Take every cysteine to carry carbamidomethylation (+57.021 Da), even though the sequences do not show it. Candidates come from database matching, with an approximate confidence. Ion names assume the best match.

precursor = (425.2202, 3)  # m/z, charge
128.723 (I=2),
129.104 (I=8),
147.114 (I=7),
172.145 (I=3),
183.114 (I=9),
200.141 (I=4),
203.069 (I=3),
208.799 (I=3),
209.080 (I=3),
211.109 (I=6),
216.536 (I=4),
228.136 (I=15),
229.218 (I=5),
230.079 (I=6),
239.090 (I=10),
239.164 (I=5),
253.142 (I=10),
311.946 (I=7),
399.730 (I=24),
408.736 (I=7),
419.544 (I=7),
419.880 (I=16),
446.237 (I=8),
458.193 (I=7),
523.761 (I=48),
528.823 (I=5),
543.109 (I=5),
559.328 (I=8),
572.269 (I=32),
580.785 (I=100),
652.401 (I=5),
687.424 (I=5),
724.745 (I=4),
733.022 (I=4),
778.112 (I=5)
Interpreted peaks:
m/z 129.104: y1-H2O
m/z 147.114: y1
m/z 200.141: a2
m/z 211.109: b2-NH3
m/z 228.136: b2
m/z 230.079: int(ND)
m/z 399.730: y7-H2O^2
m/z 408.736: y7^2
m/z 419.544: p-NH3^3
m/z 446.237: y4
m/z 458.193: b4
m/z 523.761: y9^2
m/z 559.328: y5
m/z 572.269: y10-NH3^2
m/z 580.785: y10^2
m/z 687.424: y6
Proposed sequence: LNDDEKLNNAK (0.99)
Modified residues: none; Elemental formula: C52H88N16O21; Calculated monoisotopic mass: 1272.6310 Da; Precursor mass error: +6.1 ppm; Matched intensity: 73%; Backbone bonds with an ion: 7 of 10; From protein: Plastin-2 (LCP1, P13796); Location: 574-584; Organism: Homo sapiens; Precursor neutral mass: 1272.639 Da

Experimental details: Sample species: Homo sapiens. The method of fragmentation was HCD.